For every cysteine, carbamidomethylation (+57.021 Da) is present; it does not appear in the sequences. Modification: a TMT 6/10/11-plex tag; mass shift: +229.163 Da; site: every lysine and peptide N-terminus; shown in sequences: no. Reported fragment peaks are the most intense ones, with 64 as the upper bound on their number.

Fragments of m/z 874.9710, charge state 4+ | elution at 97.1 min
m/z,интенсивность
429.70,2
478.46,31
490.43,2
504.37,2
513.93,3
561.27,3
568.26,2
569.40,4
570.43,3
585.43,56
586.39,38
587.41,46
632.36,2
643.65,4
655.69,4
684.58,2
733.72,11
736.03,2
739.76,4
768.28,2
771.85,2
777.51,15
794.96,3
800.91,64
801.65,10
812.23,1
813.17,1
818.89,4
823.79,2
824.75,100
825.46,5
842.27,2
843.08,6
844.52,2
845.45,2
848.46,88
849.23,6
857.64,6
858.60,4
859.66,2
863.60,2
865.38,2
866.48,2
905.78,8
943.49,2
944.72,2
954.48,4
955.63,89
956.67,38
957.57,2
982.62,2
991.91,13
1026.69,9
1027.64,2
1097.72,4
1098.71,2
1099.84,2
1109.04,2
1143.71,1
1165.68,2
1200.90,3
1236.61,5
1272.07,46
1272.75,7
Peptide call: QAPQPAVHVQGQEPLTASM[Oxidation]LAAAPPQEQK (99%)
PTMs: oxidation on M19; Theoretical neutral mass: 3495.8550 Da; Precursor mass error: -0.0 ppm; Matched intensity: 38%; Protein: Polyadenylate-binding protein 4 (PABPC4, Q13310); Location: 540-568; Protein's organism: Homo sapiens; Measured neutral mass: 3495.855 Da; Cleavage: one end was not made by the enzyme
Ion assignments:
478.46  y6^2+
513.93  y7^2+
800.91  b13^2+
905.78  b15^2+
955.63  y6
956.67  y6 isotope
991.91  b17^2+
1026.69  y7
1027.64  y7 isotope
1200.90  b21^2+
1272.07  b23^2+

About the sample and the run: The sample is from Homo sapiens. Conditions of this sample: run type: fraction series; strain: Jurkat; material: cells; health: T-cell acute lymphoblastic leukemia cell line; time: 4 hours; tmt channels: vehicle (DMSO) x3, ALV1 1 µM, ALV2 1 µM; fraction: 12. The peptides come from proteins digested with trypsin. The mass spectrometer used was Orbitrap Fusion Lumos, with CID as the fragmentation method. Expect fragment mass errors of up to 0.5 m/z.